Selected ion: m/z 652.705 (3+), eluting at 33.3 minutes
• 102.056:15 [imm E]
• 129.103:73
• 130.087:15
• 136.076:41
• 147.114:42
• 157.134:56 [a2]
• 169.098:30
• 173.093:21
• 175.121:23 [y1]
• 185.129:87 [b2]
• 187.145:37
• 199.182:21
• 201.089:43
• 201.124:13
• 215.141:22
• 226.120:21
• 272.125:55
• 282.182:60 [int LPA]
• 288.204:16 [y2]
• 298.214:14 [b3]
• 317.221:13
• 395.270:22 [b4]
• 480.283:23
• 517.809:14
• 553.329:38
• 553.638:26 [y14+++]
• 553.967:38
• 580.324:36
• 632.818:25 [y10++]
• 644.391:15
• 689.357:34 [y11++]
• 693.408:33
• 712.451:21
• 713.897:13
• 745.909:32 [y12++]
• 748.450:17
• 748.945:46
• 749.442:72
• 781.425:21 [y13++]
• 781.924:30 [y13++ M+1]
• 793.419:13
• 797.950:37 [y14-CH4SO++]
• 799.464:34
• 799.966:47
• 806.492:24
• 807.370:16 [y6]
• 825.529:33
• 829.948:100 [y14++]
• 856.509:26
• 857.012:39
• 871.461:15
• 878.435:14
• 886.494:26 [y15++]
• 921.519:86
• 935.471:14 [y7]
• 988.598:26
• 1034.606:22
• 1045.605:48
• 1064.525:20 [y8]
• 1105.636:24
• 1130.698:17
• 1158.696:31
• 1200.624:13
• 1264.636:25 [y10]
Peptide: ALLPALITVEKEM(ox)NELR
Estimated probability: 99%
Modifications: oxidation on M13 | Explained intensity: 34% | Protein: Electron transfer flavoprotein small subunit (DEACI_2541, A0A8S0WZA0) | Observed mass: 1955.093 Da
Looks chimeric with: SLRELLIYGLK, 2+, precursor 652.90. Ions: 147.114 = y1, 201.124 = b2, 317.221 = y3, 480.283 = y4, 825.529 = b7, 988.598 = b8, 1158.696 = b10

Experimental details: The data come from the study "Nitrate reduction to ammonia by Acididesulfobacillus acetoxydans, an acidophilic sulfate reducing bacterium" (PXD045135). Material from Acididesulfobacillus acetoxydans was analysed. The sample: strain: DSM 29876; material: cells; medium: anoxic basal medium with glycerol and yeast extract; time: mid-exponential phase; treatment: nitrate as electron acceptor (20 mM nitrate). Proteolytic enzyme: trypsin. How were the spectra acquired? On Orbitrap Exploris 480, using HCD.